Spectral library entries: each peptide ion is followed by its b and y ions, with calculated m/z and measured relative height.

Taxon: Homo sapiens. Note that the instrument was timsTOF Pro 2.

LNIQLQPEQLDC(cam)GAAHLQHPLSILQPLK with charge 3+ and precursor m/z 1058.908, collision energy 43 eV
341.218=70% b3
357.250=85% y3
469.277=50% b4
582.361=100% b5
598.392=49% y5
710.420=44% b6
942.020=52% y17 2+
1015.510=4% b18 2+
1056.075=91% y19 2+
1064.573=24% b9
1189.108=38% b21 2+
1233.152=81% y22 2+
1297.181=37% y23 2+

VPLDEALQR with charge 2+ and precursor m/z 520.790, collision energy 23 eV
425.239=23% b4
487.299=25% y4
554.282=24% b5
616.341=35% y5
625.319=18% b6
731.368=100% y6
738.403=21% b7
844.452=76% y7
941.505=39% y8

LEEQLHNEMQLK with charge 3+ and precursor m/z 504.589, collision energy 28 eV
324.673=80% y5 2+
388.255=23% y3
497.235=35% b8 2+
500.235=32% b4
506.766=53% y8 2+
635.316=54% y10 2+
648.339=38% y5
699.838=100% y11 2+
762.381=44% y6
899.440=34% y7
993.464=27% b8
1012.524=45% y8

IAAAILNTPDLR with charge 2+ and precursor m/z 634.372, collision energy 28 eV
256.166=38% b3
288.203=45% y2
327.203=53% b4
440.287=40% b5
500.283=41% y4
553.371=32% b6
601.330=27% y5
667.414=29% b7
715.373=100% y6
768.461=23% b8
828.457=91% y7
941.541=43% y8
980.541=17% b10
1012.579=21% y9
1083.616=11% y10
1093.625=16% b11
1154.653=18% y11

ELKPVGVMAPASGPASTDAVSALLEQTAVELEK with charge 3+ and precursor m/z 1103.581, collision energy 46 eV
518.282=81% y4
567.350=97% b5
617.350=59% y5
688.388=53% y6
703.379=8% b15 2+
789.435=51% y7
854.480=100% b8
890.451=84% b19 2+
917.494=98% y8
1046.536=62% y9
1075.562=80% b23 2+
1159.620=57% y10
1272.705=38% y11

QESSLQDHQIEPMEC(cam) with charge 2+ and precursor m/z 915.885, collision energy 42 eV
308.091=25% y2
345.140=42% b3
439.132=42% y3
536.184=100% y4
545.257=22% b5
665.227=55% y5
673.315=13% b6
778.311=27% y6
925.401=22% b8
1043.428=25% y8
1053.460=25% b9
1158.455=11% y9
1166.544=19% b10
1286.514=17% y10
1295.586=67% b11
1399.598=14% y11
1573.662=10% y13
1652.722=30% b14

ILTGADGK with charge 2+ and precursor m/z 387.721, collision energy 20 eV
227.175=20% b2
390.198=15% y4
447.220=23% y5
456.282=30% b5
548.267=100% y6
628.330=9% b7
661.352=42% y7

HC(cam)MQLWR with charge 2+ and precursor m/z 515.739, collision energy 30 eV
298.097=31% b2
361.198=33% y2
429.137=25% b3
474.282=29% y3
557.196=36% b4
602.341=38% y4
670.280=12% b5
733.381=100% y5
856.359=15% b6
893.412=92% y6

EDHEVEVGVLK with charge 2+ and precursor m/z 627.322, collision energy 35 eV
260.197=17% y2
359.265=30% y3
382.136=23% b3
416.287=19% y4
511.178=100% b4
515.355=26% y5
610.247=27% b5
644.398=31% y6
739.289=36% b6
743.466=21% y7
838.358=36% b7
872.509=24% y8
895.379=58% b8
994.448=18% b9
1009.568=2% y9
1107.532=36% b10

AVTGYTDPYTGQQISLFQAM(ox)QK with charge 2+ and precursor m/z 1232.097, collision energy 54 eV
329.182=94% b4
422.207=87% y3
492.245=47% b5
493.244=46% y4
593.293=84% b6
621.302=46% y5
708.320=100% b7
768.371=19% y6
968.436=42% b9
968.487=48% y8
1069.484=56% b10
1081.571=42% y9
1209.630=54% y10
1394.710=51% y12
1495.757=39% y13
1658.821=20% y14